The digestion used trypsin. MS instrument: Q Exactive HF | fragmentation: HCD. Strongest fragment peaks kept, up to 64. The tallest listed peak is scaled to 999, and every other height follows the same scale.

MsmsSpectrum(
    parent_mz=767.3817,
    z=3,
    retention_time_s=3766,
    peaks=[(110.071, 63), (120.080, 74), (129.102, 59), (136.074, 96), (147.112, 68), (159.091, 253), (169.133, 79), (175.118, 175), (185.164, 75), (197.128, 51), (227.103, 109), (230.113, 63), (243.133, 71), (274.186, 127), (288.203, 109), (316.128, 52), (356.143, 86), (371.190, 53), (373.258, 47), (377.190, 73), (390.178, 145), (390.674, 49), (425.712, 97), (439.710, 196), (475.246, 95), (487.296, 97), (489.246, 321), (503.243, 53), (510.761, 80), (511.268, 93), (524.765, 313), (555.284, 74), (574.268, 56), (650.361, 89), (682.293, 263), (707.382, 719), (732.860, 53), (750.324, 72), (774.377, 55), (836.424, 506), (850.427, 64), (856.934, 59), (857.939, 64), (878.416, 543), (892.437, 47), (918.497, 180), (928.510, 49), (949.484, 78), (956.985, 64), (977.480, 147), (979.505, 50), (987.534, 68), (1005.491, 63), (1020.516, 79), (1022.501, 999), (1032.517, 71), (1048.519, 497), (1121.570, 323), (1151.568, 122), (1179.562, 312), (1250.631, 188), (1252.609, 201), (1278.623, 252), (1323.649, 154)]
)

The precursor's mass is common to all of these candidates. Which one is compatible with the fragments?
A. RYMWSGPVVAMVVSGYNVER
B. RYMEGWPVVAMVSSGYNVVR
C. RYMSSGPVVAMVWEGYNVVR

(C)
Series b and y, matched ions: 7 for A, 6 for B and 22 for C.

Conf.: firm
Labelled peaks: 1022.50: y8, 707.38: y6, 878.42: b8, 836.42: y7, 1048.52: b10, 1121.57: y9, 489.25: b9++, 524.77: b10++, 1179.56: b11, 682.29: b6, 159.09: Imm-W, 1278.62: b12, 1252.61: y10, 439.71: b8++, 1250.63: a12, 175.12: y1, 1323.65: y11, 977.48: b9, 390.18: b7++, 274.19: y2, 1151.57: a11, 487.30: y4, 136.07: Imm-Y, 650.36: y5, 169.13: internal PV-CO, 949.48: a9, 850.43: a8, 503.24: y8-NH3++, 732.86: b13++, 316.13: internal WE, 197.13: internal PV, 373.26: y3